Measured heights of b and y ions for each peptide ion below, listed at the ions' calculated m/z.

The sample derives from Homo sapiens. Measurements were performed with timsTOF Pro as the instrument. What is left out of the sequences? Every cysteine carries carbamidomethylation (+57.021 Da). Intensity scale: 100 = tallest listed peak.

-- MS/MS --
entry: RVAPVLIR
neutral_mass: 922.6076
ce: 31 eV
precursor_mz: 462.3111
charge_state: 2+
n	Ion m/z	Int.	ion
1	288.203	18	y2
2	327.214	30	b3
3	401.287	10	y3
4	500.355	31	y4
5	523.335	57	b5
6	597.408	62	y5
7	636.419	100	b6
8	668.445	72	y6
9	749.503	33	b7
10	767.514	36	y7

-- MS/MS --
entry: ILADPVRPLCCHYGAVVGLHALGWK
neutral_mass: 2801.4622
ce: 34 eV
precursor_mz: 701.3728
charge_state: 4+
n	Ion m/z	Int.	ion
1	227.175	29	b2
2	333.192	38	y2
3	412.742	24	y7++
4	413.239	34	b4
5	490.787	49	y9++
6	503.298	100	y4
7	574.335	20	y5
8	685.883	42	y13++
9	711.394	11	y6
10	754.412	38	y14++
11	798.395	48	b13++
12	824.478	7	y7
13	826.905	19	b14++
14	862.424	24	b15++
15	881.499	31	y8
16	911.958	34	b16++
17	914.443	46	y16++
18	980.568	6	y9
19	990.003	26	b18++
20	1046.545	32	b19++
21	1079.636	41	y10
22	1135.629	33	b10
23	1195.622	18	y21++
24	1207.695	16	y12

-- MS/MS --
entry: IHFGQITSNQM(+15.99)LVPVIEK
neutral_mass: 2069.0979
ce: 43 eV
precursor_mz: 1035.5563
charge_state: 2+
n	Ion m/z	Int.	ion
1	251.150	47	b2
2	276.155	54	y2
3	389.239	41	y3
4	398.219	27	b3
5	455.240	9	b4
6	583.299	6	b5
7	585.361	100	y5
8	684.429	49	y6
9	696.383	38	b6
10	797.430	38	b7
11	884.462	26	b8
12	944.549	24	y8
13	1072.607	31	y9
14	1126.564	22	b10
15	1485.752	23	b13
16	1681.873	6	b15

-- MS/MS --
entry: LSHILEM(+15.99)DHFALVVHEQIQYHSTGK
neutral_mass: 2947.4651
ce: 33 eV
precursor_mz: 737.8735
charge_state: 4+
n	Ion m/z	Int.	ion
1	338.182	26	b3
2	392.214	44	y4
3	451.266	31	b4
4	546.761	58	b9++
5	595.794	52	y10++
6	664.323	100	y11++
7	692.336	32	y6
8	712.356	40	b12++
9	819.934	58	y14++
10	820.395	49	y7
11	855.452	30	y15++
12	928.986	7	y16++
13	933.479	32	y8
14	1061.537	8	y9

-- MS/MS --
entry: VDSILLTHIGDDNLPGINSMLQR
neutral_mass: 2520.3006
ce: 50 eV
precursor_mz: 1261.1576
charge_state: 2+
n	Ion m/z	Int.	ion
1	303.178	86	y2
2	415.219	59	b4
3	528.303	93	b5
4	634.334	52	y5
5	641.387	46	b6
6	748.377	83	y6
7	861.461	25	y7
8	879.493	29	b8
9	992.578	29	b9
10	1015.535	100	y9
11	1049.599	12	b10
12	1128.619	38	y10
13	1164.626	46	b11
14	1242.662	11	y11
15	1279.653	11	b12
16	1357.689	14	y12
17	1529.738	34	y14

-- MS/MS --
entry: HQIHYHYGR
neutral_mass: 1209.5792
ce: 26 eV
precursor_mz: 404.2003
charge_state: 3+
n	Ion m/z	Int.	ion
1	232.140	38	y2
2	266.125	44	b2
3	348.167	14	y5++
4	379.209	48	b3
5	395.204	62	y3
6	416.696	23	y6++
7	516.268	23	b4
8	532.263	100	y4
9	537.267	20	y8++
10	679.331	4	b5
11	695.326	62	y5
12	832.385	26	y6

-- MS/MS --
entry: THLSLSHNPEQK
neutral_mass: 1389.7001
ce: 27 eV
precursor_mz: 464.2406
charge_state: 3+
n	Ion m/z	Int.	ion
1	239.114	45	b2
2	275.171	47	y2
3	320.177	26	b6++
4	352.198	84	b3
5	376.688	76	y6++
6	388.706	47	b7++
7	404.214	38	y3
8	420.204	57	y7++
9	439.230	22	b4
10	445.728	59	b8++
11	476.746	64	y8++
12	494.254	37	b9++
13	501.267	100	y4
14	520.262	30	y9++
15	552.314	23	b5
16	558.775	50	b10++
17	576.804	28	y10++
18	615.310	50	y5
19	639.346	23	b6
20	645.333	16	y11++
21	752.369	42	y6
22	776.405	22	b7
23	839.401	20	y7
24	890.448	19	b8
25	952.485	29	y8
26	1039.517	5	y9

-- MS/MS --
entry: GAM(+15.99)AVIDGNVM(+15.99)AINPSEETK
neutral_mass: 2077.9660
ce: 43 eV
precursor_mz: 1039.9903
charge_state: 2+
n	Ion m/z	Int.	ion
1	347.138	35	b4
2	446.207	100	b5
3	559.291	7	b6
4	593.278	37	y5
5	690.330	55	y6
6	731.339	36	b8
7	804.373	56	y7
8	845.382	48	b9
9	917.457	14	y8
10	944.451	56	b10
11	988.495	34	y9
12	1091.486	27	b11
13	1135.530	29	y10
14	1162.523	44	b12
15	1234.598	17	y11
16	1275.607	24	b13
17	1520.690	7	y14

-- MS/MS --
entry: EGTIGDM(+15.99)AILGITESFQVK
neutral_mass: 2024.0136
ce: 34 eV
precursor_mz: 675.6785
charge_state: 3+
n	Ion m/z	Int.	ion
1	246.181	37	y2
2	288.119	15	b3
3	369.195	39	y6++
4	374.240	48	y3
5	401.203	32	b4
6	419.719	45	y7++
7	458.225	29	b5
8	504.772	37	y9++
9	521.308	41	y4
10	573.251	42	b6
11	608.340	62	y5
12	720.287	46	b7
13	737.383	42	y6
14	791.324	7	b8
15	838.430	100	y7
16	904.408	36	b9
17	951.515	15	y8
18	1008.536	36	y9
19	1017.492	32	b10
20	1074.514	27	b11
21	1121.620	60	y10
22	1187.598	13	b12

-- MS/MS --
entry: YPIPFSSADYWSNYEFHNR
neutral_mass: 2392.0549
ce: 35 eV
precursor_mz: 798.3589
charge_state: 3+
n	Ion m/z	Int.	ion
1	213.614	25	y3++
2	261.123	19	b2
3	289.162	24	y2
4	374.207	17	b3
5	426.221	22	y3
6	471.260	9	b4
7	490.223	100	y7++
8	573.289	16	y4
9	618.329	24	b5
10	702.332	16	y5
11	705.361	12	b6
12	708.310	4	y10++
13	765.823	16	y11++
14	792.393	28	b7
15	865.395	4	y6
16	888.374	24	y14++
17	979.438	20	y7
18	1010.435	21	y16++
19	1066.470	26	y8
20	1066.977	36	y17++
21	1252.549	4	y9
22	1327.599	10	b11
23	1530.640	9	y11

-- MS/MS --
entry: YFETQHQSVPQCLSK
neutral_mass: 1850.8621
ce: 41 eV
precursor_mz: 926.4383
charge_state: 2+
n	Ion m/z	Int.	ion
1	507.260	100	y4
2	732.371	78	y6
3	831.439	57	y7
4	1046.530	34	y9
5	1120.506	72	b9
6	1183.589	71	y10
7	1345.617	17	b11